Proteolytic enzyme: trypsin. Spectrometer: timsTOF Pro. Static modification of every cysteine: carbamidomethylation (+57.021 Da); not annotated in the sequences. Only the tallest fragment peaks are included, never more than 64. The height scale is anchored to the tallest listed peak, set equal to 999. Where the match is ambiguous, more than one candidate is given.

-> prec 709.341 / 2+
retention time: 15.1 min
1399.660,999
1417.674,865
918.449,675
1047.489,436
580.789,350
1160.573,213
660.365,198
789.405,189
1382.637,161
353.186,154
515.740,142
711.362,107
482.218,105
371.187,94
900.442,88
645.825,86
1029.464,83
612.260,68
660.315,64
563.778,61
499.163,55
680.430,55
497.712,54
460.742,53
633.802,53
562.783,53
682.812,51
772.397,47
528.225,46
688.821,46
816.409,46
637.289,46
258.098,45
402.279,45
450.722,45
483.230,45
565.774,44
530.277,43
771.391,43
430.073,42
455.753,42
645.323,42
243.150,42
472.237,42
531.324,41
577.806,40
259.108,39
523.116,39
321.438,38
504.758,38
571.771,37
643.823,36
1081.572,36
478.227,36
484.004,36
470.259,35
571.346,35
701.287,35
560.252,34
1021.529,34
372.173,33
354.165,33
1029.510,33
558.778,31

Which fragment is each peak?
mz,ion
402.28,y3 +VKR
531.32,y4 +E
660.37,y5 +E
789.41,y6 +E
918.45,y7 +E
1047.49,y8 +E
1160.57,y9 +L
580.79,y9++
371.19,b3 +EQL
771.39,y6-H2O
900.44,y7-H2O
450.72,y7-H2O++
515.74,y8-NH3++
354.17,b3-NH3
482.22,b4-H2O
1417.67,parent
372.17,int. LEE

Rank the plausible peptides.
EQLEEEEEVKR (99%)

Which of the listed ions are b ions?
b3.

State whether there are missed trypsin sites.
Yes; the enzyme missed 1, after K10.

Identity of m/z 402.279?
mz=402.279; ion=y3; description=the last 3 residues (VKR), charge 1+

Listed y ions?
y3, y4, y5, y6, y7, y8 and y9.